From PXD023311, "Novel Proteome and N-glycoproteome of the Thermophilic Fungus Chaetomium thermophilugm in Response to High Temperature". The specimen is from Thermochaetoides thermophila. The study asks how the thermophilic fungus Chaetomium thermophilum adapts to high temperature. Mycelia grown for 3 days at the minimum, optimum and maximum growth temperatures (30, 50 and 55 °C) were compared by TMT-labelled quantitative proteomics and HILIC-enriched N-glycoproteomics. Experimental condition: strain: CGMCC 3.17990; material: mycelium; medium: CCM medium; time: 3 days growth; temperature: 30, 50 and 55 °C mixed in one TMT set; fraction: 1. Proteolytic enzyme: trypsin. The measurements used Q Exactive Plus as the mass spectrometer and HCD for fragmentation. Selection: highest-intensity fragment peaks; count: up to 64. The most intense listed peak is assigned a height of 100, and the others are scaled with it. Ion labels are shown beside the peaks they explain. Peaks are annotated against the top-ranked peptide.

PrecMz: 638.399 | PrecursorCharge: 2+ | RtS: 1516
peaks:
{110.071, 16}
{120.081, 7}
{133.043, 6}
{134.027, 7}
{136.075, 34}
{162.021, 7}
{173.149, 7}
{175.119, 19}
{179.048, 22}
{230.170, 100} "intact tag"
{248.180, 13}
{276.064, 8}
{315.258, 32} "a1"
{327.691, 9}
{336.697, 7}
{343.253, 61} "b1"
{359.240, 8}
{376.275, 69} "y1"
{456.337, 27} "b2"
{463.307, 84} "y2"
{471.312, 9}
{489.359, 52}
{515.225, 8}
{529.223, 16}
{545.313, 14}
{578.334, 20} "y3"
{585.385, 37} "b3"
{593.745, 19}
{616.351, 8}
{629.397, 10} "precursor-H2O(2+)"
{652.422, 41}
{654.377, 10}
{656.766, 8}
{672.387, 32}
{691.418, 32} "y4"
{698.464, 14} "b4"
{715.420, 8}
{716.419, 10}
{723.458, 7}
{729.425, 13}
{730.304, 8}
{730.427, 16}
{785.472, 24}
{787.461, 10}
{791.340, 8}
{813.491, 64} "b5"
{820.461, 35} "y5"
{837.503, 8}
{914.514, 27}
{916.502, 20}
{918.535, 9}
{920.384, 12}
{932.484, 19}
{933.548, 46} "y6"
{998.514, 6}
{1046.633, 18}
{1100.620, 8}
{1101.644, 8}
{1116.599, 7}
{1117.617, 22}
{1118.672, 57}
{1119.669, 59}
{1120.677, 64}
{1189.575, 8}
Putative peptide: (tmt)-LLELDSK(tmt) - 0.99
Mods: a TMT 6/10/11-plex tag on the N-terminus and a TMT 6/10/11-plex tag on K7
Chemical formula: C52[13C]8H104N10[15N]2O17
Theoretical neutral mass: 1274.7851 Da
Explained intensity: 43%
Backbone bonds with an ion: 6 of 6
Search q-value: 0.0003
Source protein: rRNA methyltransferase 2, mitochondrial (CTHT_0045220, G0S9B4)